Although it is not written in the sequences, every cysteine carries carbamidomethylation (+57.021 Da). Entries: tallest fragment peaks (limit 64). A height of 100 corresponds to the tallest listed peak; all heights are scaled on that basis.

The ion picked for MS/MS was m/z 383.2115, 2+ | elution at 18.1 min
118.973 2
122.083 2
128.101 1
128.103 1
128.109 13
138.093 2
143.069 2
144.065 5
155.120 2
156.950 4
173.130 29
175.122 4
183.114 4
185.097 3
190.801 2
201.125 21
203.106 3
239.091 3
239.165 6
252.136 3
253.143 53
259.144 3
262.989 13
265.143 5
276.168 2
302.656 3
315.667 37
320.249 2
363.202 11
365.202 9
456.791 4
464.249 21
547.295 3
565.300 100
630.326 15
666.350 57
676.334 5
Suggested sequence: VTTTSTR
Assignment confidence: high, 99%
Molecular formula: C30H56N10O13
Precursor error: +7.3 ppm
Intensity explained: 57%
Source protein: Eukaryotic translation initiation factor 3 subunit I (EIF3I, Q13347)
Protein positions: 255-261
Species: Homo sapiens
Stretches of unproven order: none
Ion assignments:
175.12 → y1+
276.17 → y2+
363.20 → y3+
464.25 → y4+
565.30 → y5+
666.35 → y6+
201.13 → b2+
259.14 → y2-NH3+
547.30 → y5-H2O+
183.11 → b2-H2O+
173.13 → a2+
203.11 → internal-TT

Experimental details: The biological source of the sample is Homo sapiens. Fragmentation | HCD.